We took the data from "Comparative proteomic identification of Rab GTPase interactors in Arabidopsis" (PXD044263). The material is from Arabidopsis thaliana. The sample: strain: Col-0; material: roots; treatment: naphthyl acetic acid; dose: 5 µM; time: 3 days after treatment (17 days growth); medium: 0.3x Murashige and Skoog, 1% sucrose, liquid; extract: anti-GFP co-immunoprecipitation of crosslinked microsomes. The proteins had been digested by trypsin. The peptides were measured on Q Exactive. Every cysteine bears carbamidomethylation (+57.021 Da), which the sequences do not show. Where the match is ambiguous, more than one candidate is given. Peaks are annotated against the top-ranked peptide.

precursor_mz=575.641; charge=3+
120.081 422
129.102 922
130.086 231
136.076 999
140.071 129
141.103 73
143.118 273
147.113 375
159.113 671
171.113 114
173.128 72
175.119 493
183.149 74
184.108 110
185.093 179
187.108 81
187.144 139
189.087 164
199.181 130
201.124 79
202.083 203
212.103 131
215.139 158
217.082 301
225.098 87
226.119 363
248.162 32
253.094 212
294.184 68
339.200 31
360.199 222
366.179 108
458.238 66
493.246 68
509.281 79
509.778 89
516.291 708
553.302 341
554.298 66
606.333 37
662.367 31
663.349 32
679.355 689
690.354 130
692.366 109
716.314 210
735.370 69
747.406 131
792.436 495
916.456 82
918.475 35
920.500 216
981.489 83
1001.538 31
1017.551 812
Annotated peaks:
175.119 → y1
360.199 → y3
516.291 → y5
679.355 → y6
792.436 → y7
920.500 → y8
1017.551 → y9
509.281 → y9^2+
212.103 → b2-18
553.302 → b5-18
690.354 → b6-18
916.456 → b8-17
458.238 → b8-18^2+
187.144 → TL-28 internal
215.139 → TL internal
225.098 → DH-28 internal
226.119 → PQ internal
253.094 → DH internal
366.179 → LDH internal
136.076 → imm Y
509.778 → y9^2+ isotope
Proposed peptides: {"QTLLDHPQLYGVGQR": "firm, 99%"}
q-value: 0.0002
Stretches of unproven order: Q1-H6, G11-V12, G13-Q14